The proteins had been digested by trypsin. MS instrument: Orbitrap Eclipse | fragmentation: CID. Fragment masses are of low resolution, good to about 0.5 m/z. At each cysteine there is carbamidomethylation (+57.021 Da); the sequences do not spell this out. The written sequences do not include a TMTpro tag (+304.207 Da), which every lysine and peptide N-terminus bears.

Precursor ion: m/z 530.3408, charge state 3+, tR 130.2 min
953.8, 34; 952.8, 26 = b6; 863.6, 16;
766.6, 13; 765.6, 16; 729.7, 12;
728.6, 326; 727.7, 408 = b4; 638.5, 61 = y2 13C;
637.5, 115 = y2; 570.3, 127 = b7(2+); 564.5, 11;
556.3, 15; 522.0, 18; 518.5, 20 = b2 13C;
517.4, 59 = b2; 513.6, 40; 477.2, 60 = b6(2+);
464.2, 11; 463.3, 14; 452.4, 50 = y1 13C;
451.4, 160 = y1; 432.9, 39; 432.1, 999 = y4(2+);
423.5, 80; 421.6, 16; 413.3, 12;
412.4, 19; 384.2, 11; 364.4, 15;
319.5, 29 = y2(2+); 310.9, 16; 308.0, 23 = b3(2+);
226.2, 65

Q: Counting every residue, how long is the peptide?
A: 8 residues long.

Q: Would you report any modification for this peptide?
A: No modification to report.

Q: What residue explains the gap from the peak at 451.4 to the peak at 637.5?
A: A gap of 186.1 fits tryptophan (W), residue mass 186.1.

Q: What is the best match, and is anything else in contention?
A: VIPLPQWK
Estimated confidence: confident, 99%
Not ruled out: -